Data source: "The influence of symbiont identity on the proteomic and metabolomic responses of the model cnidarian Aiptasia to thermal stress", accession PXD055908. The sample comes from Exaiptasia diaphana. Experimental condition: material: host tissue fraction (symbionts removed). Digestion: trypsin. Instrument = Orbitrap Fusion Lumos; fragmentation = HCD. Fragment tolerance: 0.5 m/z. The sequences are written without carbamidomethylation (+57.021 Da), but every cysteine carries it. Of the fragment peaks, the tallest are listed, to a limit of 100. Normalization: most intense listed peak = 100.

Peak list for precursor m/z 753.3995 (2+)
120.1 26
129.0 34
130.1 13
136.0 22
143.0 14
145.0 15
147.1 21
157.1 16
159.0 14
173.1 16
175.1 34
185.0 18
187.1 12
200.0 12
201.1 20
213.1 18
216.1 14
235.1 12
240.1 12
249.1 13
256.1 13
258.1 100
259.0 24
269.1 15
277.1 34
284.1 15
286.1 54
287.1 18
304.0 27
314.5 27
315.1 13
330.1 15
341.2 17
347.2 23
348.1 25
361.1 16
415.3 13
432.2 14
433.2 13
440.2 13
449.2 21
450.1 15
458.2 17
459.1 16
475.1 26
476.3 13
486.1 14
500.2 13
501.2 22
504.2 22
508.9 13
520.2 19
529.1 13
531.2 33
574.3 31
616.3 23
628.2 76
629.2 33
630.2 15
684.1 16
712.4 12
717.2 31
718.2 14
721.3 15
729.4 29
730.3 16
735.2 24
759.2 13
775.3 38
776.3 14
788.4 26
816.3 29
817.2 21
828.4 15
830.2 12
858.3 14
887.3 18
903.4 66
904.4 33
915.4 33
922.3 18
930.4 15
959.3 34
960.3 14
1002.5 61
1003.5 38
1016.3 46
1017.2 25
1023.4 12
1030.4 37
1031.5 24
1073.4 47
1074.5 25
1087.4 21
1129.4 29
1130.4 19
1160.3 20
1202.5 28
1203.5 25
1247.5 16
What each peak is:
903.4 y8
1002.5 y9
286.1 b3-H2O
1073.4 y10
1003.5 y9 iso1
129.0 a2
904.4 y8 iso1
574.3 y5
1202.5 y11
304.0 b3
475.1 y4
788.4 y7
1203.5 y11 iso1
1074.5 y10 iso1
347.2 y3
504.2 b5
147.1 y1
458.2 y4-NH3
157.1 b2
330.1 y3-NH3
486.1 b5-H2O
Possible sequences:
  GVM[+15.9949]EAVDTIVQSLK | confident
Share of listed intensity explained: 28%; Cleavages seen: 10 of 13; Taxon: Exaiptasia diaphana; Observed mass: 1504.784 Da; Residues the ladder does not order: G1-V2, T8-I9, S12-L13